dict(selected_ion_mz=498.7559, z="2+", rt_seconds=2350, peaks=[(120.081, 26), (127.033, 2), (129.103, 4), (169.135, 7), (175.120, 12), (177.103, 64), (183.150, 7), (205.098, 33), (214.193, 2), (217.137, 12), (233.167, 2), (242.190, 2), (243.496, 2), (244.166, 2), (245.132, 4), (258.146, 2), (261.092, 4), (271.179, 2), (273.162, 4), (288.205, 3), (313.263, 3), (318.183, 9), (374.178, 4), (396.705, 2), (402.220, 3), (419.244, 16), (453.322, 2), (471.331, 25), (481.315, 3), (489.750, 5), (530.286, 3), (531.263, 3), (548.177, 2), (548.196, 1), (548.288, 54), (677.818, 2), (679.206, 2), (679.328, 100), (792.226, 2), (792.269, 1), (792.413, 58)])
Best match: GFLMEMLR
Conf.: 99%
Lower-ranked matches: none in contention
Mods: none
Chemical formula: C44H73N11O11S2
Mass error: +4.0 ppm
Matched intensity: 82%
Bonds covered: 6 of 7
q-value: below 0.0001
Protein: dTDP-4-dehydrorhamnose 3,5-epimerase (SAMN02745219_01294, A0A1M6EVH8)
Neutral mass: 995.497 Da
Residues whose order the peaks leave open: G1-F2
Marked peaks:
120.08 → immonium F
175.12 → y1
177.10 → a2
205.10 → b2
217.14 → internal-LM-CO
245.13 → internal-LM
261.09 → internal-ME
271.18 → y2-NH3
288.21 → y2
318.18 → b3
374.18 → internal-LME
402.22 → y3-NH3
419.24 → y3
489.75 → prec-H2O 2+
531.26 → y4-NH3
548.29 → y4
679.33 → y5
792.41 → y6

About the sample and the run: The sample material stems from Desulfofundulus sp. TPOSR. The sample: strain: TPOSR (DSM 110707); genome: GCF_011393055.1; material: cells; treatment: lactate (20 mM) as electron donor; time: mid-exponential phase. The peptides result from digestion with trypsin. Setup: Orbitrap Exploris 480, HCD.